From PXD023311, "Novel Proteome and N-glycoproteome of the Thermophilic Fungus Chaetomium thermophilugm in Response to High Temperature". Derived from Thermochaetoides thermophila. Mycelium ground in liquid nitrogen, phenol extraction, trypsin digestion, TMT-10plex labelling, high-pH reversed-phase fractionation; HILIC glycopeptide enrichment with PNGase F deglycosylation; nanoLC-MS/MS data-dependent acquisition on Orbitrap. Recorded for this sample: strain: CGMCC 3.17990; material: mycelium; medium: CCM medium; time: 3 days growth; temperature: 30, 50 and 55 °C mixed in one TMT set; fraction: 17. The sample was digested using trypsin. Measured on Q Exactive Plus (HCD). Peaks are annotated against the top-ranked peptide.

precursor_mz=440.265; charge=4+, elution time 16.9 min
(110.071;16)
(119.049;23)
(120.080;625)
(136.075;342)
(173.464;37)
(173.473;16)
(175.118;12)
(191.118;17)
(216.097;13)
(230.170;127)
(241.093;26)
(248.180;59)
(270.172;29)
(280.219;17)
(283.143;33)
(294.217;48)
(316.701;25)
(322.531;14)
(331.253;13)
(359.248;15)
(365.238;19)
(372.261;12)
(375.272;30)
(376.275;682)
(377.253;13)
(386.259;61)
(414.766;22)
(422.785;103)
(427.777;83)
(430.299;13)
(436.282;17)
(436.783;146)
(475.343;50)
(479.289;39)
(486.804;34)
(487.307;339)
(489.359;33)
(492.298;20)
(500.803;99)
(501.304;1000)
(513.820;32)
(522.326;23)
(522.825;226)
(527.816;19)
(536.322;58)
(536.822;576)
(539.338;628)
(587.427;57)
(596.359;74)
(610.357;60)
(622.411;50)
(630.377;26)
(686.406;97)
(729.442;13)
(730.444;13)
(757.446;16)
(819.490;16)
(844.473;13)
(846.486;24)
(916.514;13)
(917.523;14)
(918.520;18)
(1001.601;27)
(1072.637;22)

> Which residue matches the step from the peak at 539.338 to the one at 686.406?
Difference 147.068, in line with phenylalanine (F) (residue mass 147.068).

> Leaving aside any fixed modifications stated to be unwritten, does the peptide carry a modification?
Yes. Present: a TMT 6/10/11-plex tag on the N-terminus, a TMT 6/10/11-plex tag on K1 and a TMT 6/10/11-plex tag on K9.

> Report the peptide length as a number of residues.
Peptide length = 9 residues.

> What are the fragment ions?
y(1) +K[TMT6plex] = 376.275, y(2) +Y = 539.338, y(2) 2+ = 270.172, y(3) +F = 686.406, y(4) +A = 757.446, b(1) +[TMT6plex]-K[TMT6plex] = 587.427, b(1) 2+ = 294.217, b(3) 2+ +PS = 386.259, b(4) 2+ +T = 436.783, b(5) +E = 1001.601, b(5) 2+ = 501.304, b(6) +A = 1072.637, b(6) 2+ = 536.822, b(7) 2+ +F = 610.357, y(1)-NH3 = 359.248, b(3)-H2O 2+ = 377.253, b(4)-H2O 2+ = 427.777, b(5)-H2O 2+ = 492.298, b(6)-H2O 2+ = 527.816, imm F = 120.080, imm Y = 136.075, intact tag = 230.170

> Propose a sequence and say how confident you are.
[TMT6plex]-K[TMT6plex]PSTEAFYK[TMT6plex] (99%)

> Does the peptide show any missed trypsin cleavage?
Missed cleavages: none.

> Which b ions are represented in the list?
b1, b3, b4, b5, b6 and b7.

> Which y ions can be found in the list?
y1, y2, y3 and y4.

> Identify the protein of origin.
Metalloendopeptidase-like protein (CTHT_0036690, G0S7K9, Chaetomium thermophilum), residues 708 to 716.